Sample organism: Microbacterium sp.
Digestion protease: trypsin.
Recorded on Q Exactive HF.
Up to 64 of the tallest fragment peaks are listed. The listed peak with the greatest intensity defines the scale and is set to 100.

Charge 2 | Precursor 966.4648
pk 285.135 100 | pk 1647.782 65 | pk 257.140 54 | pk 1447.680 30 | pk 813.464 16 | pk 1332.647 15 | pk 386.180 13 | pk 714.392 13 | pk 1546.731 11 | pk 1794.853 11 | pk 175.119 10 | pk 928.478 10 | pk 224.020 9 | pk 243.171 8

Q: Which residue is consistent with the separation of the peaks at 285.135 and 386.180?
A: The difference is 101.045, which corresponds to threonine (T), residue mass 101.048.

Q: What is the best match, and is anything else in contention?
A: HFTVDEFQDVSPLQNR
Probability correct: 99%

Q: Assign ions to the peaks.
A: 175.12 = y(1), 257.14 = a(2), 285.14 = b(2), 386.18 = b(3), 714.39 = y(6), 813.46 = y(7), 928.48 = y(8), 1332.65 = y(11), 1447.68 = y(12), 1546.73 = y(13), 1647.78 = y(14), 1794.85 = y(15)

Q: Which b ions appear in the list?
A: b2 and b3.

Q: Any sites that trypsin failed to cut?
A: No site was missed.

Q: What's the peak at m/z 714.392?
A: What appears at m/z 714.392 is y(6), namely the last 6 residues (SPLQNR), charge 1+.